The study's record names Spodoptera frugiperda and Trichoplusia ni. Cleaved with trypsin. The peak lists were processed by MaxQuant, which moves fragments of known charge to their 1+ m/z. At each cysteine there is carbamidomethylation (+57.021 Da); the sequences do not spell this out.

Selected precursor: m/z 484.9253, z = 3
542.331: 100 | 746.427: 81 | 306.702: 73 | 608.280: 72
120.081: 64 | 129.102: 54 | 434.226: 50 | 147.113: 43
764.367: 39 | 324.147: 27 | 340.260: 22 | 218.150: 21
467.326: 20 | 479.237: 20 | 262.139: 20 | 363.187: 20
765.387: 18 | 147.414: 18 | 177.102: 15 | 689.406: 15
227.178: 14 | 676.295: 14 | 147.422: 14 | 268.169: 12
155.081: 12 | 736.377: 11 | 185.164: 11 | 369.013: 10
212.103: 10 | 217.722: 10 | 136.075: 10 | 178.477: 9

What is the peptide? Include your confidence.
1) VNHQEVGFGPGLAK: 99%

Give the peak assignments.
542.331 y6
746.427 y8
608.280 b5
120.081 imm F
129.102 y1-H2O
147.113 y1
764.367 b7
218.150 y2
479.237 b4
689.406 y7
268.169 internal PGL
155.081 internal GP
736.377 a7
212.103 internal GPG